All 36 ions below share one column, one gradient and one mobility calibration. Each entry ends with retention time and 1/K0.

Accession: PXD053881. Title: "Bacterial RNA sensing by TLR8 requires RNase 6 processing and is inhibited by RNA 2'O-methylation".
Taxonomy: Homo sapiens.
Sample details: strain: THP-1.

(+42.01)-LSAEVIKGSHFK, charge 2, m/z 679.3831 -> 1/K0 1.020, RT 36.5 min
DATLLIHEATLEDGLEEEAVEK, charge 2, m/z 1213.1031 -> 1/K0 1.324, RT 77.5 min
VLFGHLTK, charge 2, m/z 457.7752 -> 1/K0 0.830, RT 24.7 min
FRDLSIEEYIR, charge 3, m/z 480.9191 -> 1/K0 0.774, RT 63.6 min
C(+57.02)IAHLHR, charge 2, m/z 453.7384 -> 1/K0 0.800, RT 4.4 min
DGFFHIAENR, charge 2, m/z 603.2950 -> 1/K0 0.906, RT 45.0 min
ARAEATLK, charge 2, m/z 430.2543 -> 1/K0 0.794, RT 3.1 min
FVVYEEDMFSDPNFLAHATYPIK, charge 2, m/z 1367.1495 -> 1/K0 1.409, RT 85.8 min
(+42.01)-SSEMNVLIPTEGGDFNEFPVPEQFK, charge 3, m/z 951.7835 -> 1/K0 1.009, RT 89.7 min
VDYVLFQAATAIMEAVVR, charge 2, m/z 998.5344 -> 1/K0 1.193, RT 95.4 min
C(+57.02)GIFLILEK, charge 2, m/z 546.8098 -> 1/K0 0.870, RT 76.4 min
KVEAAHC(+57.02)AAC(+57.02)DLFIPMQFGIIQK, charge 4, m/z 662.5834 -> 1/K0 0.896, RT 78.1 min
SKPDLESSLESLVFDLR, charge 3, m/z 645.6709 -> 1/K0 0.849, RT 89.9 min
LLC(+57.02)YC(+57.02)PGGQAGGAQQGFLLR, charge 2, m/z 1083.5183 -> 1/K0 1.207, RT 70.2 min
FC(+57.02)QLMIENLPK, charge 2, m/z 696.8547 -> 1/K0 0.980, RT 67.2 min
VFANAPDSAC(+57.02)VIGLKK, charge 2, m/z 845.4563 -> 1/K0 1.138, RT 46.0 min
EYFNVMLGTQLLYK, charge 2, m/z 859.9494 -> 1/K0 1.119, RT 85.6 min
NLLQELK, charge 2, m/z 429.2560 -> 1/K0 0.816, RT 45.6 min
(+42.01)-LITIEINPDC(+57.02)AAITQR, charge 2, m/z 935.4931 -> 1/K0 1.129, RT 83.5 min
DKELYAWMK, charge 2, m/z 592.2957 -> 1/K0 0.910, RT 44.9 min
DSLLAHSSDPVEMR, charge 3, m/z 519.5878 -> 1/K0 0.808, RT 34.6 min
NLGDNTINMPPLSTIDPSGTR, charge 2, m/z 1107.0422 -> 1/K0 1.206, RT 76.1 min
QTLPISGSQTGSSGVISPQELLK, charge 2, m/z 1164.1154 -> 1/K0 1.249, RT 75.3 min
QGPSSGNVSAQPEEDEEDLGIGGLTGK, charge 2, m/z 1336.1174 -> 1/K0 1.331, RT 62.7 min
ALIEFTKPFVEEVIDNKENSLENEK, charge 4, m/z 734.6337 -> 1/K0 0.949, RT 81.2 min
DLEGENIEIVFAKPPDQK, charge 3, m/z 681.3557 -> 1/K0 0.956, RT 70.5 min
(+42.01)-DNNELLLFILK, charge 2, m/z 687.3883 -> 1/K0 0.974, RT 94.6 min
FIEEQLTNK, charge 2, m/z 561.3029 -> 1/K0 0.915, RT 53.2 min
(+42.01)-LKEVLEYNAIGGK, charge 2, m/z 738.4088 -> 1/K0 0.988, RT 57.2 min
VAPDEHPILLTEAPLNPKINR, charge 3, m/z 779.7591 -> 1/K0 0.941, RT 61.1 min
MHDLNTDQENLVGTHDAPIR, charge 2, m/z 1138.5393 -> 1/K0 1.221, RT 38.4 min
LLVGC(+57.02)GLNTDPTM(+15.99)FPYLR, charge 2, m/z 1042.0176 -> 1/K0 1.178, RT 82.1 min
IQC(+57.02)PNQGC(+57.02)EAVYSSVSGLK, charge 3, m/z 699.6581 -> 1/K0 0.935, RT 52.6 min
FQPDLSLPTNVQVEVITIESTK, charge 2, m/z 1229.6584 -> 1/K0 1.361, RT 87.7 min
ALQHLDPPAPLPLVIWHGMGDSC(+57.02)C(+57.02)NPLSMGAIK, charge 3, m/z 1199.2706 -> 1/K0 1.134, RT 87.2 min
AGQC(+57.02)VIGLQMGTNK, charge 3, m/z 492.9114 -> 1/K0 0.774, RT 43.3 min